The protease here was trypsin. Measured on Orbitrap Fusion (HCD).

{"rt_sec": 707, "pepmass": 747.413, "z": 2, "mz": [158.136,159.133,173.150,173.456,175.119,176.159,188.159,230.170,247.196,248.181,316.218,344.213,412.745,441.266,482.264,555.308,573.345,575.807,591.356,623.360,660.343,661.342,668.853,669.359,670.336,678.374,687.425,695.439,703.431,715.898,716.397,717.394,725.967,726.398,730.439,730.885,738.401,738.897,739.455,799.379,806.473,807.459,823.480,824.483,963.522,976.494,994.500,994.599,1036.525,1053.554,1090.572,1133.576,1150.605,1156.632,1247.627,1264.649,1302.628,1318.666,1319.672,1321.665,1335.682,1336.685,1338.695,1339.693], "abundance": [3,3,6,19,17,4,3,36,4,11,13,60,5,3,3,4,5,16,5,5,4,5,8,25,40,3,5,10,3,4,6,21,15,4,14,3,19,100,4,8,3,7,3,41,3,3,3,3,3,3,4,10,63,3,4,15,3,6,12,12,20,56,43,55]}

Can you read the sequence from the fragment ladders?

The precursor at m/z 747.413 with charge 2+ has a neutral mass of 1492.811 Da.

y ions, from the C-terminus, starting at water plus a proton (19.018):
y1 175.119: +156.101 = R
y3 695.439: +520.320 = tentatively K(+229.16) + Y, order unknown
y4 824.483: +129.044 = E
y6 1053.554: +229.071 = tentatively D + N, order unknown
y7 1150.605: +97.051 = P
Last y ion to whole peptide (MH+): 343.21 = N with the terminal +229.16

For the b series, read from the N-terminus and start from a proton (1.007):
b1 344.213: +343.206 = N with the terminal +229.16
b2 441.266: +97.053 = P
b3 555.308: +114.042 = N
b4 670.336: +115.028 = D
b5 799.379: +129.043 = E
b6 1156.632: +357.253 = K(+229.16)
Gap from the last b ion to MH+ - H2O: 319.18 = tentatively R + Y, order unknown

Joining the ladders at b 1156.632 and y 175.119: 163.07 = Y

Answer: the peptide is [TMT6plex]-NPNDEK[TMT6plex]YR, with calculated mass 1492.804 Da.

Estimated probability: 99%
Labelled peaks: 175.119 y1 +R, 695.439 y3 +K[TMT6plex]Y, 824.483 y4 +E, 412.745 y4++, 1053.554 y6 +ND, 1150.605 y7 +P, 575.807 y7++, 344.213 b1 +[TMT6plex]-N, 441.266 b2 +P, 555.308 b3 +N, 670.336 b4 +D, 799.379 b5 +E, 1156.632 b6 +K[TMT6plex], 806.473 y4-H2O, 807.459 y4-NH3, 1036.525 y6-NH3, 1133.576 y7-NH3, 316.218 a1, 738.401 p-H2O++, 738.897 p-NH3++, 976.494 int PNDEK[TMT6plex]Y, 230.170 tag ion